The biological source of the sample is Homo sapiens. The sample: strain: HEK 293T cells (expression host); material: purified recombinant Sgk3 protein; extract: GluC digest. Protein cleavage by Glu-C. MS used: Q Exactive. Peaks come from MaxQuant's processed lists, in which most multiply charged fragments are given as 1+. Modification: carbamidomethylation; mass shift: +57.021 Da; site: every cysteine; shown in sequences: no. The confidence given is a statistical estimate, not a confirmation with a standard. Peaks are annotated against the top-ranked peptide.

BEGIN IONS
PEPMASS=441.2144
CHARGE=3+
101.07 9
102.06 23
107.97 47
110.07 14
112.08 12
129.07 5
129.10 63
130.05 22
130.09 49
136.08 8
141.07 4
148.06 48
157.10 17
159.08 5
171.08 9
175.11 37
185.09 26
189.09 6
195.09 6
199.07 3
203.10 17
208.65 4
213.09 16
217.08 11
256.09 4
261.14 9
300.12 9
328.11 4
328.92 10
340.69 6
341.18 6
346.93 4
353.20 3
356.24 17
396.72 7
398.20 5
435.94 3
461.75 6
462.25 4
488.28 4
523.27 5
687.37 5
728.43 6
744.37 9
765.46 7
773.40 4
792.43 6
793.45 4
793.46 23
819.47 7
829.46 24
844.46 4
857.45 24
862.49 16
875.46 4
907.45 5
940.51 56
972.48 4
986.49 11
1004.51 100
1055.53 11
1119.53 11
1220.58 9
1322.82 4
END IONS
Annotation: 101.07 immonium Q; 102.06 immonium E; 130.05 y1-18; 148.06 y1; 175.11 a2; 185.09 b2-18; 203.10 b2; 261.14 y2; 300.12 b3-18; 328.11 int DPD; 341.18 int PDK; 396.72 y6^2; 728.43 y6-64; 744.37 int PDKKQM[Oxidation]; 792.43 y6; 907.45 y7; 940.51 y8-64; 986.49 y8-18; 1004.51 y8; 1055.53 y9-64; 1119.53 y9; 1220.58 y10
Proposed peptide: TTDPDKKQM[Oxidation]LE
Posterior probability: 99%
Chemical formula: C54H92N14O22S
Error: -1.3 ppm
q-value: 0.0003
Organism: Homo sapiens
Order taken from the database: K6-M9